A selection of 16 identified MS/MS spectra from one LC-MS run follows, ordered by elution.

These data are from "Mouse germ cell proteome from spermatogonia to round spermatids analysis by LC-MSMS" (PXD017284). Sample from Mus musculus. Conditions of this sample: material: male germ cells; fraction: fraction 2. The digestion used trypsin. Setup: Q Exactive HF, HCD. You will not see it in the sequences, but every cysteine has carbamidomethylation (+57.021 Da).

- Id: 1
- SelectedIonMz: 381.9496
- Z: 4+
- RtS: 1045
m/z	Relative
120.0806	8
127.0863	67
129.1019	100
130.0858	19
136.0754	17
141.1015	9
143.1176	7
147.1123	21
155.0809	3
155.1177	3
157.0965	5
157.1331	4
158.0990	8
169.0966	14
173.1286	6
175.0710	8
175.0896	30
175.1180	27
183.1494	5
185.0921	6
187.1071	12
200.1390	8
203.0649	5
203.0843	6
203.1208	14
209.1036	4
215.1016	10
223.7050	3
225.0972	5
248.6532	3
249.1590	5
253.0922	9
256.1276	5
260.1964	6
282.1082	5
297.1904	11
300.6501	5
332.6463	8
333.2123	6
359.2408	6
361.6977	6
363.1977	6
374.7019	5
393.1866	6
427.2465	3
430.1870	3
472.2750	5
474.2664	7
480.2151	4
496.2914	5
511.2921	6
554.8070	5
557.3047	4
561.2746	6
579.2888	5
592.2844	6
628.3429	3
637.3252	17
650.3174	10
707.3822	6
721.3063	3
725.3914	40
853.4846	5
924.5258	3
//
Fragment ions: 147.1123 -> y1 | 333.2123 -> y3 | 557.3047 -> y5 | 628.3429 -> y6 | 725.3914 -> y7 | 363.1977 -> y7²⁺ | 853.4846 -> y8 | 427.2465 -> y8²⁺ | 924.5258 -> y9 | 511.2921 -> y10²⁺ | 554.8070 -> y11²⁺ | 203.0843 -> b2 | 129.1019 -> y1-H2O | 130.0858 -> y1-NH3 | 707.3822 -> y7-H2O | 175.0896 -> a2 | 256.1276 -> internal SPA | 297.1904 -> internal PAK | 393.1866 -> internal PASH | 480.2151 -> internal PASHS | 579.2888 -> internal PASHSV
Possible peptides:
* AMVDSPAKPASHSVK (prob. 99%)
Precursor mass error: -4.8 ppm
Matched intensity: 44%
Neutral mass: 1523.769 Da
Order not shown by the fragments: A1-M2, V3-D4, S11-H12, S13-V14

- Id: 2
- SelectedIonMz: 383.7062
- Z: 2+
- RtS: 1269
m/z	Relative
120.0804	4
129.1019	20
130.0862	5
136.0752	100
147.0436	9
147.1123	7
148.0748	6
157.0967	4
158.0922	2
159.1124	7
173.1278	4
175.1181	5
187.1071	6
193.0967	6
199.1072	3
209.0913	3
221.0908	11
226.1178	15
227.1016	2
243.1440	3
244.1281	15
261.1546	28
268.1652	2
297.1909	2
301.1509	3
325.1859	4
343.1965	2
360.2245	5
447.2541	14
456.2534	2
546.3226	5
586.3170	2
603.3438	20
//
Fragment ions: 147.1123 -> y1 | 261.1546 -> y2 | 360.2245 -> y3 | 447.2541 -> y4 | 546.3226 -> y5 | 603.3438 -> y6 | 221.0908 -> b2 | 129.1019 -> y1-H2O | 130.0862 -> y1-NH3 | 243.1440 -> y2-H2O | 244.1281 -> y2-NH3 | 343.1965 -> y3-NH3 | 586.3170 -> y6-NH3 | 193.0967 -> a2 | 157.0967 -> internal GV | 159.1124 -> internal VS-CO | 187.1071 -> internal VS | 301.1509 -> internal SVN | 136.0752 -> imm. Y
Possible peptides:
* YGVSVNK (prob. 99%)
Precursor mass error: -5.5 ppm
Matched intensity: 81%
Neutral mass: 765.398 Da
Order not shown by the fragments: none

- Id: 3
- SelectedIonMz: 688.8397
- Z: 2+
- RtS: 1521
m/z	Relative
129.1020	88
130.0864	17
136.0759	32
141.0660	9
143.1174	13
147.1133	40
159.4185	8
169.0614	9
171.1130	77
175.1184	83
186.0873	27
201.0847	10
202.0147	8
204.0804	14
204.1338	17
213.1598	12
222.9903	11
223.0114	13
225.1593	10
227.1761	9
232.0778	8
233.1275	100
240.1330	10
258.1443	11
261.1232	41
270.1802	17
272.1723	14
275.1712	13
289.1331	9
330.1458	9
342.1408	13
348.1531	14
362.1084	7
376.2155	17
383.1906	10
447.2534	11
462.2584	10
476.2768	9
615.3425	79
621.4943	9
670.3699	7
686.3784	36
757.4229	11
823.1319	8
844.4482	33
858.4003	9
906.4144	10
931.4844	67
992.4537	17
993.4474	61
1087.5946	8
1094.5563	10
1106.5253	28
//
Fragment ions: 147.1133 -> y1 | 204.1338 -> y2 | 275.1712 -> y3 | 376.2155 -> y4 | 447.2534 -> y5 | 615.3425 -> y7 | 686.3784 -> y8 | 757.4229 -> y9 | 844.4482 -> y10 | 931.4844 -> y11 | 1094.5563 -> y12 | 186.0873 -> b2 | 129.1020 -> y1-H2O | 130.0864 -> y1-NH3 | 258.1443 -> y3-NH3 | 169.0614 -> b2-NH3 | 240.1330 -> internal AAP | 330.1458 -> internal PYS-H2O | 348.1531 -> internal PYS | 136.0759 -> imm. Y
Possible peptides:
* ANPYSSAAPAATAGK (prob. 99%)
Precursor mass error: -6.1 ppm
Matched intensity: 45%
Neutral mass: 1375.665 Da
Order not shown by the fragments: A1-N2, P9-A10

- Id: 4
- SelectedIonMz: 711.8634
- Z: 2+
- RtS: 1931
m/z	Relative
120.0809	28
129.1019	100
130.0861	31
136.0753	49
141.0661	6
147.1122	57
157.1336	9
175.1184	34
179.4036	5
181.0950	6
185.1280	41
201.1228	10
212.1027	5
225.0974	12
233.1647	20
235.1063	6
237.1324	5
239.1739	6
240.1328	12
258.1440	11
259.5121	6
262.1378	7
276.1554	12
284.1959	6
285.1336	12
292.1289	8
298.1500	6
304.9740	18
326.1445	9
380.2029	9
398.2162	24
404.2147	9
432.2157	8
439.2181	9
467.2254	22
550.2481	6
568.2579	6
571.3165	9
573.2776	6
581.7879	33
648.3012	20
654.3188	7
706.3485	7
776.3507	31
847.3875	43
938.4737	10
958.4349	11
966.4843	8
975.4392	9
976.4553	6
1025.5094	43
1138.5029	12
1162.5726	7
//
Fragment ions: 147.1122 -> y1 | 276.1554 -> y2 | 439.2181 -> y3 | 568.2579 -> y4 | 938.4737 -> y7 | 1025.5094 -> y8 | 1162.5726 -> y9 | 581.7879 -> y9²⁺ | 398.2162 -> b3 | 129.1019 -> y1-H2O | 130.0861 -> y1-NH3 | 258.1440 -> y2-H2O | 550.2481 -> y4-H2O | 573.2776 -> y9-NH3²⁺ | 380.2029 -> b3-H2O | 233.1647 -> a2 | 201.1228 -> internal SL | 225.0974 -> internal HS | 285.1336 -> internal FH | 467.2254 -> internal HSLE | 120.0809 -> imm. F | 136.0753 -> imm. Y
Possible peptides:
* LFHSLEKEYEK (prob. 99%)
Precursor mass error: -4.8 ppm
Matched intensity: 58%
Neutral mass: 1421.712 Da
Order not shown by the fragments: L1-F2, L5-K7

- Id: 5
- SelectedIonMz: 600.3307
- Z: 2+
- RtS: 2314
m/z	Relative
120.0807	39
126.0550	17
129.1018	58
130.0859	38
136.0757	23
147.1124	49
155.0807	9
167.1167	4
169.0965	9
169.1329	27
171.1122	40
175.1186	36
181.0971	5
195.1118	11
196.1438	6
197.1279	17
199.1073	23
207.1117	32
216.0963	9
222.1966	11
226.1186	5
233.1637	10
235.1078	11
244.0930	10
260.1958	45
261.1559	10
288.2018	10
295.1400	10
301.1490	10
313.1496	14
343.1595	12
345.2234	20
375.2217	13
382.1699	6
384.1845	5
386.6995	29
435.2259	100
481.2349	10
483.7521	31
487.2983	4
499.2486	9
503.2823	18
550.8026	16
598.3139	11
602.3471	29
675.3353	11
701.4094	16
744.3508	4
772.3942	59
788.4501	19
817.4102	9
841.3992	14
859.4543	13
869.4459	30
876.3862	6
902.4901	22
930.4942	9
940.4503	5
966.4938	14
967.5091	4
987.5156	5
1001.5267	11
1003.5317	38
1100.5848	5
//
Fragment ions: 147.1124 -> y1 | 260.1958 -> y2 | 375.2217 -> y3 | 503.2823 -> y4 | 602.3471 -> y5 | 701.4094 -> y6 | 788.4501 -> y7 | 902.4901 -> y8 | 1003.5317 -> y9 | 1100.5848 -> y10 | 550.8026 -> y10²⁺ | 197.1279 -> b2 | 499.2486 -> b5 | 598.3139 -> b6 | 129.1018 -> y1-H2O | 130.0859 -> y1-NH3 | 481.2349 -> b5-H2O | 169.1329 -> a2 | 295.1400 -> internal PTN-H2O | 301.1490 -> internal NSV | 313.1496 -> internal PTN | 343.1595 -> internal VQD
Possible peptides:
* VPTNSVVQDIK (prob. 99%)
Precursor mass error: -7.4 ppm
Matched intensity: 40%
Neutral mass: 1198.647 Da
Order not shown by the fragments: none
Further peaks fit a co-eluting peptide: SFPPPGSADGLR, charge 2, m/z 600.80; its peaks: 175.1186 -> y1 | 235.1078 -> b2 | 288.2018 -> y2 | 345.2234 -> y3 | 675.3353 -> y7 | 772.3942 -> y8 | 869.4459 -> y9 | 966.4938 -> y10

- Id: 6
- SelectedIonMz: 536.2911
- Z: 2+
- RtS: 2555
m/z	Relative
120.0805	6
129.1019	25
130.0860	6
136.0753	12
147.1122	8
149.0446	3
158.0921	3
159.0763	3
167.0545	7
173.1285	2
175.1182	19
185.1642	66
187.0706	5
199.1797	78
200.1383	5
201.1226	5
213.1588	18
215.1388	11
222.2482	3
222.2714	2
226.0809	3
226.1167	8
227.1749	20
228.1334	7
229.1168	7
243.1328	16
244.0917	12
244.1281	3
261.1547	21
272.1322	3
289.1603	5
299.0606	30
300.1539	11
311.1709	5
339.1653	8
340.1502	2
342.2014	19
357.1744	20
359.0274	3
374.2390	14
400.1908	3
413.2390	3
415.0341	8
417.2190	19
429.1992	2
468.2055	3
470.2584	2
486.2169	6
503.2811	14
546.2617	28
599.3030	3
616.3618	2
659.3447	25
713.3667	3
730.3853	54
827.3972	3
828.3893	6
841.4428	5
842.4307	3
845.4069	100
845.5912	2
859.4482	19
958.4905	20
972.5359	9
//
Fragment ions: 175.1182 -> y1 | 289.1603 -> y2 | 417.2190 -> y3 | 546.2617 -> y4 | 659.3447 -> y5 | 730.3853 -> y6 | 845.4069 -> y7 | 958.4905 -> y8 | 227.1749 -> b2 | 342.2014 -> b3 | 413.2390 -> b4 | 158.0921 -> y1-NH3 | 272.1322 -> y2-NH3 | 400.1908 -> y3-NH3 | 827.3972 -> y7-H2O | 828.3893 -> y7-NH3 | 199.1797 -> a2 | 159.0763 -> internal DA-CO | 187.0706 -> internal DA | 201.1226 -> internal LD-CO | 215.1388 -> internal LE-CO | 229.1168 -> internal LD | 243.1328 -> internal LE | 300.1539 -> internal LDA | 429.1992 -> internal DALE
Possible peptides:
* LLDALEQNR (prob. 99%)
Precursor mass error: -4.1 ppm
Matched intensity: 55%
Neutral mass: 1070.568 Da
Order not shown by the fragments: none
Further peaks fit a co-eluting peptide: VLENIELNK, charge 2, m/z 536.30; its peaks: 147.1122 -> y1 | 213.1588 -> b2 | 261.1547 -> y2 | 374.2390 -> y3 | 503.2811 -> y4 | 616.3618 -> y5 | 859.4482 -> y7 | 972.5359 -> y8

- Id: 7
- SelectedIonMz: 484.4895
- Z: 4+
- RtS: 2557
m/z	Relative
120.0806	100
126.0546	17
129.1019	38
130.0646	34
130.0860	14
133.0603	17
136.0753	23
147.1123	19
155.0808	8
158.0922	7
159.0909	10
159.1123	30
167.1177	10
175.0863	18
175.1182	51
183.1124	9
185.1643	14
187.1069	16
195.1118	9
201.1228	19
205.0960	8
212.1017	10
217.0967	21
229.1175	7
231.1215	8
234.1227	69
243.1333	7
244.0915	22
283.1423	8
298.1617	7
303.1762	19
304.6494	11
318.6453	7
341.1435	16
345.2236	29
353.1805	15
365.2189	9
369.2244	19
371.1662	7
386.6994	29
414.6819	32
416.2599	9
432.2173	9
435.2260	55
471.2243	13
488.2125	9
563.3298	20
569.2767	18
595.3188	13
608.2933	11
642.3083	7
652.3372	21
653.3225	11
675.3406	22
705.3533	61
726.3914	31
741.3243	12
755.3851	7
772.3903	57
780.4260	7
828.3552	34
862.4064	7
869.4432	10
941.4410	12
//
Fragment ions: 175.1182 -> y1 | 303.1762 -> y2 | 432.2173 -> y3 | 569.2767 -> y4 | 741.3243 -> y6 | 371.1662 -> y6²⁺ | 828.3552 -> y7 | 414.6819 -> y7²⁺ | 941.4410 -> y8 | 471.2243 -> y8²⁺ | 158.0922 -> y1-NH3 | 318.6453 -> b5-NH3²⁺ | 159.0909 -> imm. W
Possible peptides:
* KHSWNLEVLSGDHEQR (prob. 99%)
Precursor mass error: -5.5 ppm
Matched intensity: 18%
Neutral mass: 1933.929 Da
Order not shown by the fragments: K1-V8, G11-D12

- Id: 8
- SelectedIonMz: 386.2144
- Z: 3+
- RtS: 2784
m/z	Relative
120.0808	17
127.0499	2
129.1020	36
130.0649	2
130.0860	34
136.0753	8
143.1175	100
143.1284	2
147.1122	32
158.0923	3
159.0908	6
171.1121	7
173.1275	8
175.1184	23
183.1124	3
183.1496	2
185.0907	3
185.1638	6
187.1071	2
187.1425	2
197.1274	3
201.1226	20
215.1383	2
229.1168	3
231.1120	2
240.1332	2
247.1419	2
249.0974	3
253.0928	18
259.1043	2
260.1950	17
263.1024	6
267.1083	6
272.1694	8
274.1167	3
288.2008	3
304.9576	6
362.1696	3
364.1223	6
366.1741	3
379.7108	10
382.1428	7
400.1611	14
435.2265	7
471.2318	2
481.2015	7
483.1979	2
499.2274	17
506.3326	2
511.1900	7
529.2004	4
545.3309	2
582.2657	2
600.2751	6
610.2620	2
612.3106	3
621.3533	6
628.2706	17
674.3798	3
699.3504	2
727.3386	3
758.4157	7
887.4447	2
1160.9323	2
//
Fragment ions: 147.1122 -> y1 | 260.1950 -> y2 | 506.3326 -> y4 | 621.3533 -> y5 | 758.4157 -> y6 | 379.7108 -> y6²⁺ | 171.1121 -> b2 | 129.1020 -> y1-H2O | 130.0860 -> y1-NH3 | 435.2265 -> y7-H2O²⁺ | 143.1175 -> a2 | 201.1226 -> internal VE-CO | 229.1168 -> internal VE | 247.1419 -> internal FV | 249.0974 -> internal EH-H2O | 253.0928 -> internal HD | 263.1024 -> internal DF | 267.1083 -> internal EH | 362.1696 -> internal DFV | 366.1741 -> internal VEH | 400.1611 -> internal HDF | 481.2015 -> internal VEHD | 499.2274 -> internal HDFV | 529.2004 -> internal EHDF | 120.0808 -> imm. F
Possible peptides:
* GIVEHDFVIK (prob. 99%)
Precursor mass error: -6.4 ppm
Matched intensity: 69%
Neutral mass: 1155.621 Da
Order not shown by the fragments: G1-I2, V3-E4, F7-V8

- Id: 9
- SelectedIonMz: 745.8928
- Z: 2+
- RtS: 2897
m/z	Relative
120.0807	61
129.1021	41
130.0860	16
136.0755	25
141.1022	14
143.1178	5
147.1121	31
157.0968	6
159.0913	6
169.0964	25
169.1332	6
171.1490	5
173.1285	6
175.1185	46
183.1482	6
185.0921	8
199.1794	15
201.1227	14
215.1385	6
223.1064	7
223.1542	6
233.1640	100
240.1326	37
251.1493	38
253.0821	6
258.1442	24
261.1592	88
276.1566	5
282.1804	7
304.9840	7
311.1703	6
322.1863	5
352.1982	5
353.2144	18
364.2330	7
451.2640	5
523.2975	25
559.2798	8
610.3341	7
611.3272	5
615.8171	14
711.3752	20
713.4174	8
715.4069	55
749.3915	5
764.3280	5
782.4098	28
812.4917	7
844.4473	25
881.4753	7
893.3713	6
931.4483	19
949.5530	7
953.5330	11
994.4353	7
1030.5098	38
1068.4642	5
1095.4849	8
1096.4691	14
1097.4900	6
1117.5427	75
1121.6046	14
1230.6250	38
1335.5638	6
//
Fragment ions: 175.1185 -> y1 | 715.4069 -> y6 | 844.4473 -> y7 | 1030.5098 -> y9 | 1117.5427 -> y10 | 559.2798 -> y10²⁺ | 1230.6250 -> y11 | 615.8171 -> y11²⁺ | 261.1592 -> b2 | 233.1640 -> a2 | 157.0968 -> internal PS-CO | 173.1285 -> internal LS-CO | 185.0921 -> internal PS | 201.1227 -> internal LS | 240.1326 -> internal LSG-H2O | 258.1442 -> internal LSG | 120.0807 -> imm. F
Possible peptides:
* LFLSGEEPSKLDR (prob. 99%)
Precursor mass error: -4.4 ppm
Matched intensity: 54%
Neutral mass: 1489.771 Da
Order not shown by the fragments: L1-F2, G5-E6, P8-D12

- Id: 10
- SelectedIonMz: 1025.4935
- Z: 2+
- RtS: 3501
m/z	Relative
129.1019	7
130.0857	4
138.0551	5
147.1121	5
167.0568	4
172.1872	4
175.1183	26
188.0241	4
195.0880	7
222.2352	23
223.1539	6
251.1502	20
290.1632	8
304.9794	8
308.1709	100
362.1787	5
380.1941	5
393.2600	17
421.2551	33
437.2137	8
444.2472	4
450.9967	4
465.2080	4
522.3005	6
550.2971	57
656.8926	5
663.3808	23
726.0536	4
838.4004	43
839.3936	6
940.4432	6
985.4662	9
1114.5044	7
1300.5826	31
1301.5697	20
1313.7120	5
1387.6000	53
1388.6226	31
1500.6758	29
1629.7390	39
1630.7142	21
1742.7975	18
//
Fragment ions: 175.1183 -> y1 | 838.4004 -> y8 | 985.4662 -> y9 | 1114.5044 -> y10 | 1300.5826 -> y12 | 1387.6000 -> y13 | 1500.6758 -> y14 | 1629.7390 -> y15 | 1742.7975 -> y16 | 940.4432 -> y17²⁺ | 308.1709 -> b3 | 421.2551 -> b4 | 550.2971 -> b5 | 663.3808 -> b6 | 290.1632 -> b3-H2O | 393.2600 -> a4 | 522.3005 -> a5 | 195.0880 -> internal GH | 223.1539 -> internal HL-CO | 251.1502 -> internal HL | 362.1787 -> internal HLE-H2O | 380.1941 -> internal HLE | 437.2137 -> internal GHLE
Possible peptides:
* LGHLEISGEEFPGSSATYR (prob. 99%)
Precursor mass error: -3.8 ppm
Matched intensity: 76%
Neutral mass: 2048.972 Da
Order not shown by the fragments: L1-G2, G8-E9, P12-Y18

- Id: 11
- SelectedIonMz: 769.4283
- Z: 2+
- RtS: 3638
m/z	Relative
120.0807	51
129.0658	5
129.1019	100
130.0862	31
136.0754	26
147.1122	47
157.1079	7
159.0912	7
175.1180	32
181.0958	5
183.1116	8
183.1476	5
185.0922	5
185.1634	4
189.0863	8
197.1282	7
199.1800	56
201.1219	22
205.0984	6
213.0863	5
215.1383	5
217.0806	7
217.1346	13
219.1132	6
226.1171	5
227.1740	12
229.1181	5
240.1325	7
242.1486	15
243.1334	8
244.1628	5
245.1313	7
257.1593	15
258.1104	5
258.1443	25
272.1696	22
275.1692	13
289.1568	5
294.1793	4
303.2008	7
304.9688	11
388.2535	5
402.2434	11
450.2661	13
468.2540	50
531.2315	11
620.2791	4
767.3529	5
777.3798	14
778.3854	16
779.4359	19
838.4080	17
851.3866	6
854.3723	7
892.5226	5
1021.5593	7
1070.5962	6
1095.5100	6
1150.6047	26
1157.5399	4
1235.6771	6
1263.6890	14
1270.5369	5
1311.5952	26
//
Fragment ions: 147.1122 -> y1 | 275.1692 -> y2 | 388.2535 -> y3 | 1070.5962 -> y9 | 468.2540 -> b4 | 779.4359 -> b7 | 892.5226 -> b8 | 1021.5593 -> b9 | 1150.6047 -> b10 | 1263.6890 -> b11 | 129.1019 -> y1-H2O | 130.0862 -> y1-NH3 | 257.1593 -> y2-H2O | 258.1443 -> y2-NH3
Possible peptides:
* RPVDPTLLEELQK (prob. 99%)
Precursor mass error: -5.9 ppm
Matched intensity: 39%
Neutral mass: 1536.842 Da
Order not shown by the fragments: R1-D4, P5-L7
Further peaks fit a co-eluting peptide: LISEEQMQEFGVK, charge 2, m/z 769.38; its peaks: 227.1740 -> b2 | 303.2008 -> y3 | 450.2661 -> y4 | 838.4080 -> y7 | 1095.5100 -> y9

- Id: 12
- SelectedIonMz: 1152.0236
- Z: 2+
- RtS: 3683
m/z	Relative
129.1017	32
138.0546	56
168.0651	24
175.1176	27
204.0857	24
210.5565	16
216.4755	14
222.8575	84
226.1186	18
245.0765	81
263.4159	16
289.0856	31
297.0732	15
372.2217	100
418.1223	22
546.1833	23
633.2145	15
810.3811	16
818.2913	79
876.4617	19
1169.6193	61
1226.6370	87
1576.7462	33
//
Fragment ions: 372.2217 -> y3 | 876.4617 -> y7 | 1169.6193 -> y10 | 1226.6370 -> y11 | 289.0856 -> b2 | 418.1223 -> b3 | 546.1833 -> b4 | 633.2145 -> b5 | 818.2913 -> b7 | 129.1017 -> y1-H2O | 226.1186 -> internal QP | 245.0765 -> internal DE
Possible peptides:
* [Acetyl]-MDEQSQGMQGPPVTQFQPQK (prob. 90%)
Precursor mass error: -1.4 ppm
Matched intensity: 64%
Neutral mass: 2302.033 Da
Order not shown by the fragments: M1-D2, Q6-G7, M8-Q9, P11-V13, T14-Q17, P18-K20

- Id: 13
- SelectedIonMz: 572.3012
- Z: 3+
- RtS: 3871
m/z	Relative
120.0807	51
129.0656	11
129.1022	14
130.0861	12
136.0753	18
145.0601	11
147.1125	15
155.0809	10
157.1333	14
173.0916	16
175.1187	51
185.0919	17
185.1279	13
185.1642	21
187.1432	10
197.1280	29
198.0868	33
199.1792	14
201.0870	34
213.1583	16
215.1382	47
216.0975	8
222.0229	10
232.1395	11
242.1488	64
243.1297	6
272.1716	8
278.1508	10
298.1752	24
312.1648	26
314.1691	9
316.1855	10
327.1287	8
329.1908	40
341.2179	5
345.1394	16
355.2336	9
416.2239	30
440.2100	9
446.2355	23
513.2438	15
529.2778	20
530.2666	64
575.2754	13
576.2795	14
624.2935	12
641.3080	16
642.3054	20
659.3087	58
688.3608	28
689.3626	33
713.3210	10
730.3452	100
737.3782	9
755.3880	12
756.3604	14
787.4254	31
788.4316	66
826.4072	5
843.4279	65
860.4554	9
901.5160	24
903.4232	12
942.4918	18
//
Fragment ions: 175.1187 -> y1 | 232.1395 -> y2 | 329.1908 -> y3 | 416.2239 -> y4 | 530.2666 -> y5 | 659.3087 -> y6 | 730.3452 -> y7 | 843.4279 -> y8 | 942.4918 -> y9 | 145.0601 -> b2 | 216.0975 -> b3 | 345.1394 -> b4 | 312.1648 -> y3-NH3 | 513.2438 -> y5-NH3 | 713.3210 -> y7-NH3 | 826.4072 -> y8-NH3 | 198.0868 -> b3-H2O | 327.1287 -> b4-H2O | 440.2100 -> b5-H2O | 642.3054 -> b7-H2O | 755.3880 -> b8-H2O | 155.0809 -> internal PG | 157.1333 -> internal LA-CO | 173.0916 -> internal AE-CO | 185.0919 -> internal SP | 185.1279 -> internal LA | 185.1642 -> internal LV-CO | 187.1432 -> internal IT-CO | 197.1280 -> internal IT-H2O | 201.0870 -> internal AE | 213.1583 -> internal LV | 215.1382 -> internal IT | 298.1752 -> internal ITT-H2O | 314.1691 -> internal AEI | 316.1855 -> internal ITT
Possible peptides:
* GSAEITTLVLAENSPGR (prob. 99%)
Precursor mass error: -4.6 ppm
Matched intensity: 61%
Neutral mass: 1713.882 Da
Order not shown by the fragments: G1-S2, I5-L8

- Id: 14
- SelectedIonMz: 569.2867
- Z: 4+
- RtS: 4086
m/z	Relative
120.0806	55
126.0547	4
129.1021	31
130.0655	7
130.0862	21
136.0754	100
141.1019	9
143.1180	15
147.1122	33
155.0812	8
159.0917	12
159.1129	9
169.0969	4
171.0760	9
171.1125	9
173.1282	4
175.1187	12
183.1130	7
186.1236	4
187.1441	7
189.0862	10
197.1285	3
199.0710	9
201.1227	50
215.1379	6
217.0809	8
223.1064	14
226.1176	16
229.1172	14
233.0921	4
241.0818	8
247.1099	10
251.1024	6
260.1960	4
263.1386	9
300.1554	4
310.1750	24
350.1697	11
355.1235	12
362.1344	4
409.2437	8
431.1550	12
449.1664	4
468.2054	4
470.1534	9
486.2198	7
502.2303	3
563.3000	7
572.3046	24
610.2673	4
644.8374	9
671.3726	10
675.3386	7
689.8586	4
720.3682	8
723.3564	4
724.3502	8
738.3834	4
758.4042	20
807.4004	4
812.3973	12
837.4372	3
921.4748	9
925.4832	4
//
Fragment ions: 147.1122 -> y1 | 675.3386 -> y5 | 812.3973 -> y6 | 925.4832 -> y7 | 563.3000 -> y9²⁺ | 644.8374 -> y10²⁺ | 486.2198 -> b4 | 129.1021 -> y1-H2O | 130.0862 -> y1-NH3 | 241.0818 -> b2-NH3 | 355.1235 -> b3-H2O | 468.2054 -> b4-H2O | 350.1697 -> internal SVY | 136.0754 -> imm. Y
Possible peptides:
* QEDLVNTSVYSILHEQDRK (prob. 90%)
Precursor mass error: -4.9 ppm
Matched intensity: 34%
Neutral mass: 2273.118 Da
Order not shown by the fragments: Q1-L4, V5-V9, S11-I12, E15-R18

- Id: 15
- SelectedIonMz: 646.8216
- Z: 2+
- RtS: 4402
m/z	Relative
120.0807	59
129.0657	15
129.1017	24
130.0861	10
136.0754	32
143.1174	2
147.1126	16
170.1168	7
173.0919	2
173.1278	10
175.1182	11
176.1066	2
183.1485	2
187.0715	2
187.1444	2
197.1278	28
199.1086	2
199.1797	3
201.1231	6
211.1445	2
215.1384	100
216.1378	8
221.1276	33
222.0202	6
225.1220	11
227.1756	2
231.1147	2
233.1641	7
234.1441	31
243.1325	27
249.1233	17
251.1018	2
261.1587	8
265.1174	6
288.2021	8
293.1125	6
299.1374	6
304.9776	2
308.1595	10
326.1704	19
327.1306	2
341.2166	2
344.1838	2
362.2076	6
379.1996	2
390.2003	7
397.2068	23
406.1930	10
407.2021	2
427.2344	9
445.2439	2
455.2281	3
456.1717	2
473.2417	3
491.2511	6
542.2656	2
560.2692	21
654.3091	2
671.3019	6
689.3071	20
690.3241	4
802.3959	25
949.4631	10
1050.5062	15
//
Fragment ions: 147.1126 -> y1 | 234.1441 -> y2 | 397.2068 -> y3 | 560.2692 -> y4 | 689.3071 -> y5 | 802.3959 -> y6 | 949.4631 -> y7 | 1050.5062 -> y8 | 243.1325 -> b2 | 344.1838 -> b3 | 491.2511 -> b4 | 129.1017 -> y1-H2O | 130.0861 -> y1-NH3 | 379.1996 -> y3-H2O | 542.2656 -> y4-H2O | 671.3019 -> y5-H2O | 225.1220 -> b2-H2O | 326.1704 -> b3-H2O | 473.2417 -> b4-H2O | 215.1384 -> a2 | 221.1276 -> internal TF-CO | 233.1641 -> internal FL-CO | 249.1233 -> internal TF | 251.1018 -> internal YS | 261.1587 -> internal FL | 265.1174 -> internal EY-CO | 293.1125 -> internal EY | 299.1374 -> internal YY-CO | 327.1306 -> internal YY | 362.2076 -> internal ITF | 390.2003 -> internal FLE | 406.1930 -> internal LEY | 456.1717 -> internal EYY | 120.0807 -> imm. F | 136.0754 -> imm. Y
Possible peptides:
* EITFLEYYSK (prob. 99%)
Precursor mass error: -3.8 ppm
Matched intensity: 78%
Neutral mass: 1291.629 Da
Order not shown by the fragments: E1-I2

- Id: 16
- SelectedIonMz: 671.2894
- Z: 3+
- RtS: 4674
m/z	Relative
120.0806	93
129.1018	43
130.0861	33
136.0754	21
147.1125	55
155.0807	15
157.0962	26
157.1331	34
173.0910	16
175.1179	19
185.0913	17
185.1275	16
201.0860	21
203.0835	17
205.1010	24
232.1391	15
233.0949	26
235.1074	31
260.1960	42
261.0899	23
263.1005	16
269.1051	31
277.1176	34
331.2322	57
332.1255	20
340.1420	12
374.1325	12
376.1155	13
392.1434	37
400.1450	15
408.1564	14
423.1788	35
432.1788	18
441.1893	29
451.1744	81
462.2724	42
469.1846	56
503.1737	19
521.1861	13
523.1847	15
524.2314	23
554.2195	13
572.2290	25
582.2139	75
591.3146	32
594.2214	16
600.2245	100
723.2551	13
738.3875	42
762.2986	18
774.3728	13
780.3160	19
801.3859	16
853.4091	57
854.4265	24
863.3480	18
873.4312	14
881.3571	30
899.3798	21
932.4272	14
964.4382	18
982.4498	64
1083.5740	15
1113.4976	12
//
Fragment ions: 147.1125 -> y1 | 260.1960 -> y2 | 331.2322 -> y3 | 462.2724 -> y4 | 591.3146 -> y5 | 738.3875 -> y6 | 853.4091 -> y7 | 982.4498 -> y8 | 1113.4976 -> y9 | 201.0860 -> b2 | 332.1255 -> b3 | 469.1846 -> b4 | 600.2245 -> b5 | 899.3798 -> b8 | 129.1018 -> y1-H2O | 130.0861 -> y1-NH3 | 964.4382 -> y8-H2O | 451.1744 -> b4-H2O | 582.2139 -> b5-H2O | 780.3160 -> b7-H2O | 881.3571 -> b8-H2O | 173.0910 -> a2 | 441.1893 -> a4 | 572.2290 -> a5 | 157.1331 -> internal AL-CO | 185.1275 -> internal AL | 203.0835 -> internal AM | 205.1010 -> internal TM-CO | 233.0949 -> internal TM | 235.1074 -> internal DF-CO | 261.0899 -> internal ME | 263.1005 -> internal DF | 269.1051 -> internal MH | 277.1176 -> internal FE | 340.1420 -> internal AMH | 374.1325 -> internal EDF-H2O | 376.1155 -> internal MED | 392.1434 -> internal EDF | 400.1450 -> internal MHM | 408.1564 -> internal FEM | 521.1861 -> internal EDFE | 523.1847 -> internal MEDF | 120.0806 -> imm. F
Possible peptides:
* EAMHMPTTMEDFEMALK (prob. 99%)
Precursor mass error: -4.7 ppm
Matched intensity: 79%
Neutral mass: 2010.846 Da
Order not shown by the fragments: E1-A2, P6-T8